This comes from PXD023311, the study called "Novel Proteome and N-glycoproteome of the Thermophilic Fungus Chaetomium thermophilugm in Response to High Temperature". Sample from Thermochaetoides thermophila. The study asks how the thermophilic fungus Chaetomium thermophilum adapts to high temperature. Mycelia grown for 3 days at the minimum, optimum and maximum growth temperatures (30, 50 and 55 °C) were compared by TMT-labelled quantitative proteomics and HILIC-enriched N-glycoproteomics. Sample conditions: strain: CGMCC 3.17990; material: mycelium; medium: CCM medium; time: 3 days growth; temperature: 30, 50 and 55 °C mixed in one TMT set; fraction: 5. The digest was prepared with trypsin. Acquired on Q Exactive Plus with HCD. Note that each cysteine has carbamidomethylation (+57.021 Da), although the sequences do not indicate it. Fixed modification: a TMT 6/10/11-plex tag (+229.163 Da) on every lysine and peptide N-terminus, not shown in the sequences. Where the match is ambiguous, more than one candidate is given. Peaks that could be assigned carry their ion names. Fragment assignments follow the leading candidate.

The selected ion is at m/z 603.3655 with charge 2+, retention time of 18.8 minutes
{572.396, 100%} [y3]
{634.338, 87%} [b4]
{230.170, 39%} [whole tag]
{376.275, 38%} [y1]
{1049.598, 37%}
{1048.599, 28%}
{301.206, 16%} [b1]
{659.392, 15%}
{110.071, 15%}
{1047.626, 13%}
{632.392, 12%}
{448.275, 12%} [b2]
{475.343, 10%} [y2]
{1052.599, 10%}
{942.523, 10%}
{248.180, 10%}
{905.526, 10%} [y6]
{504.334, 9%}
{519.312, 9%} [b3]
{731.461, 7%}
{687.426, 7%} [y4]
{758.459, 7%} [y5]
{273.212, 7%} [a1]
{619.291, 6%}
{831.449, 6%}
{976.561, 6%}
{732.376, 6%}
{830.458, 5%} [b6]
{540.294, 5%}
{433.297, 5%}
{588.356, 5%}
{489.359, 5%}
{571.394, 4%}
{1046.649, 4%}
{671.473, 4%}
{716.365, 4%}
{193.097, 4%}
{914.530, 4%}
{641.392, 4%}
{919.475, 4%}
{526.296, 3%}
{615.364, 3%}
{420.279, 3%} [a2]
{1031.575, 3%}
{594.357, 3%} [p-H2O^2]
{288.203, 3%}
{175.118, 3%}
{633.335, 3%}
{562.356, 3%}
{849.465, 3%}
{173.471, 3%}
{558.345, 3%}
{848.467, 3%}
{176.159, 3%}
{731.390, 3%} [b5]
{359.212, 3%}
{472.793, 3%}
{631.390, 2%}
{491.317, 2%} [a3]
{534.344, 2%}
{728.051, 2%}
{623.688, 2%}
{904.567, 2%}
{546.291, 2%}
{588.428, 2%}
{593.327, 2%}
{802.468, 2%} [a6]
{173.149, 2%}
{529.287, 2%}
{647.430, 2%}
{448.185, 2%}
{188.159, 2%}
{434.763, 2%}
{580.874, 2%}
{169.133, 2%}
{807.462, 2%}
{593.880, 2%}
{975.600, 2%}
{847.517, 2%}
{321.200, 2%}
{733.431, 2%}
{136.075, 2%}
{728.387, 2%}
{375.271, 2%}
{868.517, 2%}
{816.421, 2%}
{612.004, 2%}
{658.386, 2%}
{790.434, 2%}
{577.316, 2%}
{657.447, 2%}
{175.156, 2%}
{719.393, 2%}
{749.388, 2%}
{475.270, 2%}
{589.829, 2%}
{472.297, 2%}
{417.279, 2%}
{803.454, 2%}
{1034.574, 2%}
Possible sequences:
1) AFADPVK (confidence 0.99)
Mods: only the fixed ones
Monoisotopic mass: 1204.7222 Da
Precursor error: -4.7 ppm
Share of listed intensity explained: 50%
Cleavages seen: 6 of 6
Protein's organism: Chaetomium thermophilum